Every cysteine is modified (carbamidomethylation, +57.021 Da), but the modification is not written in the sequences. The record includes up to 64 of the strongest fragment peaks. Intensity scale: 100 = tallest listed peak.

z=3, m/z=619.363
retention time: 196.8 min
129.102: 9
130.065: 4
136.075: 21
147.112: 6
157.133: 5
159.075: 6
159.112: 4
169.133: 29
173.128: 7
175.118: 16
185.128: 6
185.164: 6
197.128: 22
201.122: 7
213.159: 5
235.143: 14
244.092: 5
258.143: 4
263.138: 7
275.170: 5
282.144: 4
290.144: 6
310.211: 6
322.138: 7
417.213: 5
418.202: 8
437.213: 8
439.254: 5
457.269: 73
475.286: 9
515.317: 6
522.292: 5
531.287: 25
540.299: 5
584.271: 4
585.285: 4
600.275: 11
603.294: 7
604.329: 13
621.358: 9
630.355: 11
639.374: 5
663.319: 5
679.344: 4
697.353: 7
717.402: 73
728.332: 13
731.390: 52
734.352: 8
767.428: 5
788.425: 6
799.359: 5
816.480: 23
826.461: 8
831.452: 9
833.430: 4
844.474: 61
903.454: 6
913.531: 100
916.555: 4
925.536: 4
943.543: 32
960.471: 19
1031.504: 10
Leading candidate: KISSVTDLVPVLETVQK
Certainty: very strong, 99%
Monoisotopic mass: 1855.0666 Da; Matched intensity: 56%; Bonds covered: 9 of 16; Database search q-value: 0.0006
Peak identities:
147.112 → y1 +K
275.170 → y2 +Q
475.286 → y4 +TV
604.329 → y5 +E
816.480 → y7 +VL
913.531 → y8 +P
457.269 → y8++
515.317 → b5
731.390 → b7 +TD
844.474 → b8 +L
943.543 → b9 +V
129.102 → y1-H2O
258.143 → y2-NH3
826.461 → b8-H2O
925.536 → b9-H2O
169.133 → internal VP-CO
173.128 → internal IS-CO
185.164 → internal LV-CO
197.128 → internal VP
201.122 → internal IS
213.159 → internal LV
310.211 → internal LVP
439.254 → internal PVLE
540.299 → internal PVLET

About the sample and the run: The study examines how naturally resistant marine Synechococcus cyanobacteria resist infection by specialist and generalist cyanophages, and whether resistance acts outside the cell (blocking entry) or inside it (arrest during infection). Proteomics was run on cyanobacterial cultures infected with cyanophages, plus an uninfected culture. Sample details: organism: Synechococcus; treatment: cyanophage infection. Protein digestion was performed with trypsin. Tandem mass spectra were obtained on Q Exactive by means of HCD fragmentation.